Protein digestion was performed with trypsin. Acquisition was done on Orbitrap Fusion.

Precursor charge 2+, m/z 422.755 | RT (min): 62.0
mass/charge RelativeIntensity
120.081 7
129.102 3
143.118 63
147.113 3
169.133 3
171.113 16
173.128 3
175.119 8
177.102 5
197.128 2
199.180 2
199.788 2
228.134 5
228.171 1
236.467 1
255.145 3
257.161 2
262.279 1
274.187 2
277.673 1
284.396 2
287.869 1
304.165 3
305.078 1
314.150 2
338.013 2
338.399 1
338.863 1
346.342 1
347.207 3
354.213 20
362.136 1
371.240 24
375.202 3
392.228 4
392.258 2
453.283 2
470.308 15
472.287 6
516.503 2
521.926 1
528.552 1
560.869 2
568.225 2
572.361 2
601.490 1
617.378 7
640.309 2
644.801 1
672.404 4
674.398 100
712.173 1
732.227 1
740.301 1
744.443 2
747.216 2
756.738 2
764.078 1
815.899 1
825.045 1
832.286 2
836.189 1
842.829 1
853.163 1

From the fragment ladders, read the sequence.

Neutral precursor mass: 843.495 Da, from m/z 422.755 at charge 2+.

y ions: C-terminus first, starting mass water plus a proton (19.018):
y1 175.119: +156.101 = R
y2 274.187: +99.068 = V
y3 371.240: +97.053 = P
y4 470.308: +99.068 = V
y5 617.378: +147.070 = F
y6 674.398: +57.020 = G
Delta (MH+ - last y): 170.10 = tentatively A + V, or G + L/I, order unknown

b series (read from the N-terminus; start 1.007, a proton):
b2 171.113: +170.106 = tentatively A + V, or G + L/I, order unknown
b3 228.134: +57.021 = G
b4 375.202: +147.068 = F

Putting the steps together: [170.106]GFVPVR. This is not a full sequence.

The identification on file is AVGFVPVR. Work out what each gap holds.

170.106: AV, 170.106 by calculation
The whole peptide comes to 843.497 Da, against 843.495 measured.

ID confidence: very strong, 99%
Explained peaks:
mz,ion
175.119,y1
274.187,y2
371.240,y3
470.308,y4
617.378,y5
674.398,y6
171.113,b2
228.134,b3
375.202,b4
257.161,y2-NH3
354.213,y3-NH3
453.283,y4-NH3
143.118,a2
347.207,a4
169.133,internal VP-CO
197.128,internal VP
304.165,internal VGF
120.081,F immonium